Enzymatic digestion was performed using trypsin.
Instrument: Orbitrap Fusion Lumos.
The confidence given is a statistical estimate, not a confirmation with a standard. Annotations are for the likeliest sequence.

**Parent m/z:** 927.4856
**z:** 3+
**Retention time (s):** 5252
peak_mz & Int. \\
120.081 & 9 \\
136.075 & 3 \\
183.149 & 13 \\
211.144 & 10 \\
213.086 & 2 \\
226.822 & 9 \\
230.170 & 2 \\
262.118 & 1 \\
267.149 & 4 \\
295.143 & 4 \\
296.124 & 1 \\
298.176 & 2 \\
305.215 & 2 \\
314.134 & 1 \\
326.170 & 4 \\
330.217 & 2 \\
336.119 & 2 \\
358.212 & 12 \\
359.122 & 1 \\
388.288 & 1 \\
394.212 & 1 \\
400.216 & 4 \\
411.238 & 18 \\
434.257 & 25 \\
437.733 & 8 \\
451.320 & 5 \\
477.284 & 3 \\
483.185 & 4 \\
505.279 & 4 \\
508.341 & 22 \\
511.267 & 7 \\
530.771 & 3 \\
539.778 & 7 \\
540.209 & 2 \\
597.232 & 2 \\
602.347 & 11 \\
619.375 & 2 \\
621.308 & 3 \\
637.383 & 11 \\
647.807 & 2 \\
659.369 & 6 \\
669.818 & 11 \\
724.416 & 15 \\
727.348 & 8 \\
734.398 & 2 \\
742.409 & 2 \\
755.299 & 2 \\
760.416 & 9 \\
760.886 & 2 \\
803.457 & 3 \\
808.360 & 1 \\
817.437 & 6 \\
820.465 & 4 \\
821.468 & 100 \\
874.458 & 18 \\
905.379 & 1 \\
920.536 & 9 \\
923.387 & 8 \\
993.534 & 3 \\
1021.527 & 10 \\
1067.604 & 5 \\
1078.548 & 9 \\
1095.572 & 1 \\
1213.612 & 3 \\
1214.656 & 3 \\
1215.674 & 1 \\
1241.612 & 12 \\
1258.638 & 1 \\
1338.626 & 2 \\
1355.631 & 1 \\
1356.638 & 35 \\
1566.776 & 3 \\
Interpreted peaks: 451.320 (y1 +K(tmtpro)); 508.341 (y2 +G); 637.383 (y3 +E); 724.416 (y4 +S); 821.468 (y5 +P); 411.238 (y5^2); 920.536 (y6 +V); 1067.604 (y7 +F); 434.257 (b1 +(tmtpro)-E); 602.347 (b3 +PA); 659.369 (b4 +G); 760.416 (b5 +T); 817.437 (b6 +G); 874.458 (b7 +G); 1021.527 (b8 +F); 1078.548 (b9 +G); 1241.612 (b10 +Y); 1356.638 (b11 +D); 1566.776 (b13 +PI); 619.375 (y3-H2O); 803.457 (y5-H2O); 742.409 (b5-H2O); 1338.626 (b11-H2O); 993.534 (a8); 1213.612 (a10); 183.149 (PI-CO internal); 211.144 (PI internal); 213.086 (DP internal); 262.118 (GGF internal); 267.149 (FF-CO internal); 295.143 (FF internal); 296.124 (PSE-H2O internal); 314.134 (PSE internal); 326.170 (DPI internal); 336.119 (GYD internal); 358.212 (PIF internal); 394.212 (FFV internal); 483.185 (FGYD internal); 505.279 (PIFF internal); 120.081 (Imm-F); 136.075 (Imm-Y); 305.215 (intact tag)
Possible peptides: {"(tmtpro)-EPAGTGGFGYDPIFFVPSEGK(tmtpro)": "99%"}
Mods: a TMTpro tag on the N-terminus and a TMTpro tag on K21
Bonds covered: 18 of 20
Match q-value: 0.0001
Measured neutral mass: 2779.435 Da